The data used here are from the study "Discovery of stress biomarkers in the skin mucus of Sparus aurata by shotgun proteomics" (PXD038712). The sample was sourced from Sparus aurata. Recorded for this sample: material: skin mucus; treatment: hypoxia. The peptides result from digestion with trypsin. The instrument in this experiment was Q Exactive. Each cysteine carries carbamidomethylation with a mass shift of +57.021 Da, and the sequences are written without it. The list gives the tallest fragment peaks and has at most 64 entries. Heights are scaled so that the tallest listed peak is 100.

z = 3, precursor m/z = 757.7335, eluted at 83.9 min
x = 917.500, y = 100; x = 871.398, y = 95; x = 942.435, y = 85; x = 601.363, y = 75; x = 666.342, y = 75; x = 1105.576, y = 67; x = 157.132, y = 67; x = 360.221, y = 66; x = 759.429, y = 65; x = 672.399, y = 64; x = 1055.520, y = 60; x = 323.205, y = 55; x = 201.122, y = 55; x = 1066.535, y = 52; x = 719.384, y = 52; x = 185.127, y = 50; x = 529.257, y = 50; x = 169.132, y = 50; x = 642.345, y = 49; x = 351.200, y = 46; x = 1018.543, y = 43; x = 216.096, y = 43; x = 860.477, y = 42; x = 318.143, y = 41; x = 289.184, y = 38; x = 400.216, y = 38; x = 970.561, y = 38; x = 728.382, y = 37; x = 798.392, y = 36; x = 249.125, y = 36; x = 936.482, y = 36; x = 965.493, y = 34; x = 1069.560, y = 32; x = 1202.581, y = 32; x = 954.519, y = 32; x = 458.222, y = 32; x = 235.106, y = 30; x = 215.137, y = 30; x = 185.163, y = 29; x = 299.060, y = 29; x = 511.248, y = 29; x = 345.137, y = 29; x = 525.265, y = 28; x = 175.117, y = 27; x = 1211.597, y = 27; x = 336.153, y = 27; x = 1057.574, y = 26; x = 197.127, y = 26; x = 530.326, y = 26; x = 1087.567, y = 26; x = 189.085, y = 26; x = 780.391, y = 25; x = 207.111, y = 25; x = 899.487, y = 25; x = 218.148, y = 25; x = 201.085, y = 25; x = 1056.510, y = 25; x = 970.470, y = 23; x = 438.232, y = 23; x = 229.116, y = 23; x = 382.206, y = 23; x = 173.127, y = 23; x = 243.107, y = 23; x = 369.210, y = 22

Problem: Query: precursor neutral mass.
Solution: Computed: 2270.179 Da. Method: (m/z − 1.00728) × 3.

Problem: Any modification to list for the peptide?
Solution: No, none to report.

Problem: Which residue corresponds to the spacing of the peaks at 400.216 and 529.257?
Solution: A gap of 129.041 fits glutamate (E), residue mass 129.043.

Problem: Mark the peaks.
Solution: 218.148 = y2 | 289.184 = y3 | 360.221 = y4 | 530.326 = y6 | 601.363 = y7 | 672.399 = y8 | 759.429 = y9 | 860.477 = y10 | 917.500 = y11 | 1018.543 = y12 | 1105.576 = y13 | 728.382 = y17^2 | 936.482 = y21^2 | 185.127 = b2 | 400.216 = b5 | 529.257 = b6 | 642.345 = b7 | 970.470 = b11 | 201.122 = y2-NH3 | 899.487 = y11-H2O | 1087.567 = y13-H2O | 719.384 = y17-H2O^2 | 382.206 = b5-H2O | 511.248 = b6-H2O | 798.392 = b9-H2O | 157.132 = a2 | 169.132 = int. PV-CO | 189.085 = int. ST | 197.127 = int. PV | 201.085 = int. AE | 216.096 = int. SGA | 345.137 = int. SGAE | 351.200 = int. PGPV | 438.232 = int. PGPVS

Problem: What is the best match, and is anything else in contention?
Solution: ALSGAELSSPGPVSTGTSAAAVAAAK
Confidence: firm